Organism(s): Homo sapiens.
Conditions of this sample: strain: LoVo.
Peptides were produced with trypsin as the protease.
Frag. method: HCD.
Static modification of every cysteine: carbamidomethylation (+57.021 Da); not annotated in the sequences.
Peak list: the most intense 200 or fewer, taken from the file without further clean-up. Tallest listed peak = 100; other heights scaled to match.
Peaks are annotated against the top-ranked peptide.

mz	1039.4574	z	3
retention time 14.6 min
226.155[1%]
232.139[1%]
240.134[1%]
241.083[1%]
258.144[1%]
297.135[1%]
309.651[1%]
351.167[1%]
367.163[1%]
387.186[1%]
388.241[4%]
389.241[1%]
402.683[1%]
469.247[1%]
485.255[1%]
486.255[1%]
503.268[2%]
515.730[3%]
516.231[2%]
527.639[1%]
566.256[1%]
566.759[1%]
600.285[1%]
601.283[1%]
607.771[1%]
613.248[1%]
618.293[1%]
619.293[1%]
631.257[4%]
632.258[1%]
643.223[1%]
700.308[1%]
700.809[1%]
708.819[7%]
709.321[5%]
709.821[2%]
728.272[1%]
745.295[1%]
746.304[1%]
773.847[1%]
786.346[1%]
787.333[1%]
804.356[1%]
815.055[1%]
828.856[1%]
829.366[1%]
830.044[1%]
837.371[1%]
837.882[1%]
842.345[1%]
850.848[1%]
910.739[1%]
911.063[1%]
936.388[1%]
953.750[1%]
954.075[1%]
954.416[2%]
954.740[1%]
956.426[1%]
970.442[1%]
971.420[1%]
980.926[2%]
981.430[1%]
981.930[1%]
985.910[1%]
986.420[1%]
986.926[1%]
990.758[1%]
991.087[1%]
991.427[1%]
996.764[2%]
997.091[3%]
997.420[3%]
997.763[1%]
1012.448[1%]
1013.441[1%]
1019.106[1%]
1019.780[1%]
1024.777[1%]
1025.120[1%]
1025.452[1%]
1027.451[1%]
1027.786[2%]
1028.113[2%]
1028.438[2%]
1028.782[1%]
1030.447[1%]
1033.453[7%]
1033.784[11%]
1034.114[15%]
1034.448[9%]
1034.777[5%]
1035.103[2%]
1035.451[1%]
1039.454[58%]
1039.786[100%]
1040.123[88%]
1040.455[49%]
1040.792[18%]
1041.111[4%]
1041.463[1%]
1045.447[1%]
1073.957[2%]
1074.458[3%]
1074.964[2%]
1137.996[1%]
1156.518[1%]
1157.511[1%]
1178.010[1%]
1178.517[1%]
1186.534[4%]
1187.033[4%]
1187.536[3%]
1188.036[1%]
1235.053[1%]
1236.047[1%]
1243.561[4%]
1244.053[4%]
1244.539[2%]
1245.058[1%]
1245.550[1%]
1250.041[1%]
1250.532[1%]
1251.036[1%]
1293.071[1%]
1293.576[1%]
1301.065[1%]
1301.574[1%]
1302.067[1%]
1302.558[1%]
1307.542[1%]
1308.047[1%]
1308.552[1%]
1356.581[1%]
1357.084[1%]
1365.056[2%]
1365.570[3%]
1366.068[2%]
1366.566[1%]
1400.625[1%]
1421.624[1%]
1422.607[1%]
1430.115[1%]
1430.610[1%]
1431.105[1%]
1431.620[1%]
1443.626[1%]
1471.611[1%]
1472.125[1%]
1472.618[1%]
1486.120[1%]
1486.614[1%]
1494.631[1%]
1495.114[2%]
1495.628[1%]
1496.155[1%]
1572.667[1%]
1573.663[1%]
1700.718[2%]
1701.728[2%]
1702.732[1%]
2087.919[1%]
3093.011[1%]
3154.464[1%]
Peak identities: precursor³⁺ isotope = 1039.79, precursor³⁺ 2nd isotope = 1040.12, precursor³⁺ = 1039.45, precursor³⁺ 3rd isotope = 1040.46, precursor-H2O³⁺ 2nd isotope = 1034.11, precursor-H2O³⁺ isotope = 1033.78, precursor-H2O³⁺ 3rd isotope = 1034.45, y13²⁺ = 708.82, precursor-H2O³⁺ = 1033.45, y13²⁺ isotope = 709.32, y3 = 388.24, y23²⁺ isotope = 1244.05, y22²⁺ isotope = 1187.03, b5 = 631.26, y23²⁺ = 1243.56, y22²⁺ = 1186.53, y22²⁺ 2nd isotope = 1187.54, y9²⁺ = 515.73, y20²⁺ isotope = 1074.46, y20²⁺ = 1073.96, y13²⁺ 2nd isotope = 709.82, b15 = 1700.72, y18²⁺ = 980.93, b15 isotope = 1701.73, y4 = 503.27, y9²⁺ isotope = 516.23, b25²⁺ = 1365.06, y20²⁺ 2nd isotope = 1074.96, b6 = 745.30, y26²⁺ isotope = 1430.61, b24²⁺ isotope = 1308.05, b15 2nd isotope = 1702.73, y24²⁺ isotope = 1301.57, b6-NH3 = 728.27, b9 = 1027.45, b8 = 970.44, y24²⁺ = 1301.07, b24²⁺ 2nd isotope = 1308.55, b5 isotope = 632.26, y18²⁺ isotope = 981.43, b10 isotope = 1157.51, b27²⁺ 2nd isotope = 1472.62, y18²⁺ 2nd isotope = 981.93, y24²⁺ 3rd isotope = 1302.56, y10²⁺ = 566.26, y24²⁺ 2nd isotope = 1302.07, y26²⁺ 2nd isotope = 1431.11, y5 = 618.29, b24²⁺ = 1307.54, b2-H2O = 240.13, y15²⁺ = 837.37, b23²⁺ isotope = 1250.53, b23²⁺ 2nd isotope = 1251.04, y5²⁺ = 309.65, b27²⁺ isotope = 1472.13, y9-NH3 = 1013.44, y23-NH3²⁺ = 1235.05, y22-NH3²⁺ = 1178.01, y27²⁺ = 1494.63, y7²⁺ = 402.68, y9 = 1030.45, b13 = 1443.63, b10 = 1156.52, y22-NH3²⁺ isotope = 1178.52, y27-NH3²⁺ isotope = 1486.61, y22²⁺ 3rd isotope = 1188.04, y4-H2O = 485.26, y5-H2O = 600.29, b27²⁺ = 1471.61, y26²⁺ = 1430.12, b2 = 258.14, b6 isotope = 746.30, y25-H2O²⁺ = 1356.58, y7-NH3 = 787.33, y25-H2O²⁺ isotope = 1357.08, b3 = 387.19, y7 = 804.36, b23²⁺ = 1250.04, y9-H2O = 1012.45, y15-NH3²⁺ = 828.86, y3 isotope = 389.24, y27-NH3²⁺ = 1486.12, y19²⁺ = 1045.45, int(PK) = 226.16, int(PEADDD) = 643.22, b5-H2O = 613.25, y5 isotope = 619.29, y21²⁺ = 1138.00, y11-H2O²⁺ = 607.77, b14²⁺ = 786.35, y13-NH3²⁺ = 700.31, y4-H2O isotope = 486.26, y6²⁺ = 367.16, b7 = 842.35, y5-H2O isotope = 601.28, y13-NH3²⁺ isotope = 700.81, y10²⁺ isotope = 566.76
Best candidate: KEEEDNPKGEGTEQEPSTTPEADDDGRR, almost certain
Calculated monoisotopic mass: 3115.3450 Da
Matched intensity: 85%
Protein's organism: Homo sapiens
Measured neutral mass: 3115.350 Da
Order taken from the database: G11-E13, P16-T18, P20-E21, G26-R27